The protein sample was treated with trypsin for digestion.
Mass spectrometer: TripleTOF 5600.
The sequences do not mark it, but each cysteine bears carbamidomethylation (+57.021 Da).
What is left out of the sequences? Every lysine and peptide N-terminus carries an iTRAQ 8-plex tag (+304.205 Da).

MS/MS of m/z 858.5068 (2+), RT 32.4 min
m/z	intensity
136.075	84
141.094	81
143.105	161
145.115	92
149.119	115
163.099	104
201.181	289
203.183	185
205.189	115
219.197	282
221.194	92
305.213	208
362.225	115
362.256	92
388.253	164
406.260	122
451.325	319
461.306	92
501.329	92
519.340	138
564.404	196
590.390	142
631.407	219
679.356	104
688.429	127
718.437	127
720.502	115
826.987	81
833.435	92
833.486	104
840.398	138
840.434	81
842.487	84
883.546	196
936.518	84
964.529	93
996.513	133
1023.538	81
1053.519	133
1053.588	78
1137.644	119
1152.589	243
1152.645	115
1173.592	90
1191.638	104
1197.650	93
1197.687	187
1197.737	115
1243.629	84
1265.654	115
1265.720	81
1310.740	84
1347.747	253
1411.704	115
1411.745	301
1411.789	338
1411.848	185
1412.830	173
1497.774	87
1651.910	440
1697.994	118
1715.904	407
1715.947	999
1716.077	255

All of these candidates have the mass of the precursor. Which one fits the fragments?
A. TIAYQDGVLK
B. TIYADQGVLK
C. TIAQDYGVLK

(C)

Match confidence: 99%
Ion assignments: 136.075 -> Imm-Y; 305.213 -> cleaved tag; 406.260 -> b1; 451.325 -> y1; 501.329 -> b2-H2O; 519.340 -> b2; 564.404 -> y2; 590.390 -> b3; 718.437 -> b4; 720.502 -> y4; 883.546 -> y5; 996.513 -> b6; 1197.687 -> y8; 1265.720 -> b9; 1310.740 -> y9